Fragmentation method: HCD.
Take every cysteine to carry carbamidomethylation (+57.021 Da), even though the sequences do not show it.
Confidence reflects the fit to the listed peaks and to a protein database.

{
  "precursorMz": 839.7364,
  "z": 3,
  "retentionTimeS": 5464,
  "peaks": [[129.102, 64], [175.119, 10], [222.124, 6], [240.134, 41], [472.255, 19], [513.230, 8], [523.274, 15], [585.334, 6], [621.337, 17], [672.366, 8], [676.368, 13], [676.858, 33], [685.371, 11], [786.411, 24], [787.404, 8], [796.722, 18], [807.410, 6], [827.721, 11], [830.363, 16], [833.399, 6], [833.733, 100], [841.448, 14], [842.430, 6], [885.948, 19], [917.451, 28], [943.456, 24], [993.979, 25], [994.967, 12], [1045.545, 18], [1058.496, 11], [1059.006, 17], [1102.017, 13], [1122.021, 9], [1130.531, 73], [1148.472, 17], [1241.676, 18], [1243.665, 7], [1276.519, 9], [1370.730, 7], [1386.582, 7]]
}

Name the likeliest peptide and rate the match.
EKGSETDSAQDQPVKMNSLPAER (confidence 0.99)

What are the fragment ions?
m/z 175.119: y1
m/z 240.134: b2-H2O
m/z 472.255: y4
m/z 513.230: b5-H2O
m/z 523.274: y9(2+)
m/z 585.334: y5
m/z 621.337: y11(2+)
m/z 672.366: y6
m/z 676.368: y12-H2O(2+)
m/z 676.858: y12-NH3(2+)
m/z 685.371: y12(2+)
m/z 786.411: y7
m/z 796.722: y22(3+)
m/z 833.733: precursor-H2O(3+)
m/z 842.430: y15(2+)
m/z 885.948: y16(2+)
m/z 917.451: y8
m/z 943.456: y17(2+)
m/z 993.979: y18(2+)
m/z 1045.545: y9
m/z 1058.496: y19(2+)
m/z 1059.006: y19(2+) 13C
m/z 1102.017: y20(2+)
m/z 1122.021: y21-NH3(2+)
m/z 1130.531: y21(2+)
m/z 1148.472: b11
m/z 1241.676: y11
m/z 1276.519: b12